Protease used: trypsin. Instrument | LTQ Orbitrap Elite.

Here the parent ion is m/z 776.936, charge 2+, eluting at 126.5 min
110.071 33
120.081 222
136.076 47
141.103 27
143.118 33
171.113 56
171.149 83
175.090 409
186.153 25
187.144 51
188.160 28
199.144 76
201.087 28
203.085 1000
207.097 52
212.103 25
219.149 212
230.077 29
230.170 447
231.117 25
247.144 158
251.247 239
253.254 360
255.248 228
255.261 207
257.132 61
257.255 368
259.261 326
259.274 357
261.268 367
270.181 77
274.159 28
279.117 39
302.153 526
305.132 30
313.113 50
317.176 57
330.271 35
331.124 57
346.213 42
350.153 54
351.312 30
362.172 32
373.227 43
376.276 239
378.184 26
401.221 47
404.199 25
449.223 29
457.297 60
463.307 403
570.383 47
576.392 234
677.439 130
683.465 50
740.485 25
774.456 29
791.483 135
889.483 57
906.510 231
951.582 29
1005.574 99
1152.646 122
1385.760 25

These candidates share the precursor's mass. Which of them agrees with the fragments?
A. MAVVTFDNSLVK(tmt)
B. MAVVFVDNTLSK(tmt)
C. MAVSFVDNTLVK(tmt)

MAVVFVDNTLSK(tmt), choice B.

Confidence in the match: high
Peak identities: 120.08 imm(F), 143.12 int(AV-CO), 171.11 int(AV), 171.15 int(VV-CO), 175.09 a2, 199.14 int(VV), 203.09 b2, 219.15 int(VF-CO), 230.08 int(DN), 230.17 whole tag, 247.14 int(VF), 270.18 int(AVV), 274.16 a3, 302.15 b3, 313.11 int(DNT-H2O), 331.12 int(DNT), 346.21 int(VVF), 362.17 int(FVD), 373.23 a4, 376.28 y1, 401.22 b4, 463.31 y2, 576.39 y3, 677.44 y4, 774.46 y5-NH3, 791.48 y5, 889.48 y6-NH3, 906.51 y6, 1005.57 y7, 1152.65 y8